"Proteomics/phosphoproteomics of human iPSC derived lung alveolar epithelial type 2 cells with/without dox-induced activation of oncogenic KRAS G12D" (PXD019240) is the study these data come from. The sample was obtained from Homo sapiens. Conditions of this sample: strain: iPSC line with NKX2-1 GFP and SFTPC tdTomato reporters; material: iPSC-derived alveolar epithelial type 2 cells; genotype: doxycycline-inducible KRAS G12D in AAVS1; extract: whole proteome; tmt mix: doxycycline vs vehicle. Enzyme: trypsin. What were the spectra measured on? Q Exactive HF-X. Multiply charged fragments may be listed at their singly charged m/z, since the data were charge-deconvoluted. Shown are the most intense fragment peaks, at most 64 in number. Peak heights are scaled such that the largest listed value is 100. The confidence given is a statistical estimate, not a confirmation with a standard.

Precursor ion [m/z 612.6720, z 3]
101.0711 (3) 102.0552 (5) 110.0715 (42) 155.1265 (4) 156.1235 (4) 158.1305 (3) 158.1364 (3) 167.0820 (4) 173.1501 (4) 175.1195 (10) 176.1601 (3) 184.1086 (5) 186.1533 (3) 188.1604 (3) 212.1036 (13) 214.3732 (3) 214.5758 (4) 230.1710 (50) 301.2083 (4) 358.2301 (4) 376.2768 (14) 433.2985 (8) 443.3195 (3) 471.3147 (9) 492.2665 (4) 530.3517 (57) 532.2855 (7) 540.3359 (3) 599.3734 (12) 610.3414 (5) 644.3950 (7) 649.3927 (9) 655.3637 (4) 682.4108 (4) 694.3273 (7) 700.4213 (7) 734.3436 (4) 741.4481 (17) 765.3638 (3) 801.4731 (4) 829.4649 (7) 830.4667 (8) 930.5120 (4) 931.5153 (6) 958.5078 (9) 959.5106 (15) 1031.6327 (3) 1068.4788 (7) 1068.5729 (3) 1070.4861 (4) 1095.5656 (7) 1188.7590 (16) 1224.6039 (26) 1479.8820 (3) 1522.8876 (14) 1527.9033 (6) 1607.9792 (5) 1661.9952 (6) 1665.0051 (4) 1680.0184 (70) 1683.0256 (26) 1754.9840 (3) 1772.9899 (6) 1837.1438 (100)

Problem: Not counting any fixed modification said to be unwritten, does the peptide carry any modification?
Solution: Yes, it is modified: a TMT 6/10/11-plex tag on the N-terminus and a TMT 6/10/11-plex tag on K13.

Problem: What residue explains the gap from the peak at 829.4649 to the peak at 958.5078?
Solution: Observed difference: 129.0429. Matching residue: glutamate (E). Residue mass: 129.0426.

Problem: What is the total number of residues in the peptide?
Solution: 13 residues long.

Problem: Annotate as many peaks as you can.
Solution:
| m/z | ion |
|---|---|
| 376.2768 | y1 +K[TMT6plex] |
| 433.2985 | y2 +G |
| 530.3517 | y3 +P |
| 644.3950 | y4 +N |
| 741.4481 | y5 +P |
| 301.2083 | b1 +[TMT6plex]-A |
| 358.2301 | b2 +G |
| 471.3147 | b3 +I |
| 599.3734 | b4 +Q |
| 700.4213 | b5 +T |
| 829.4649 | b6 +E |
| 958.5078 | b7 +E |
| 1095.5656 | b8 +H |
| 682.4108 | b5-H2O |
| 443.3195 | a3 |
| 801.4731 | a6 |
| 930.5120 | a7 |
| 101.0711 | Imm-Q |
| 102.0552 | Imm-E |
| 110.0715 | Imm-H |
| 230.1710 | intact tag |

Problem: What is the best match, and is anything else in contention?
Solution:
1) [TMT6plex]-AGIQTEEHPNPGK[TMT6plex] (prob. 0.99)

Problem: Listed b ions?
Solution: b1, b2, b3, b4, b5, b6, b7 and b8.

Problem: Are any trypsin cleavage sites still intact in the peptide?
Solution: None.

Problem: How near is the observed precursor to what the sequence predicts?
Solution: Expected m/z 612.6720; deviation -0.1 ppm.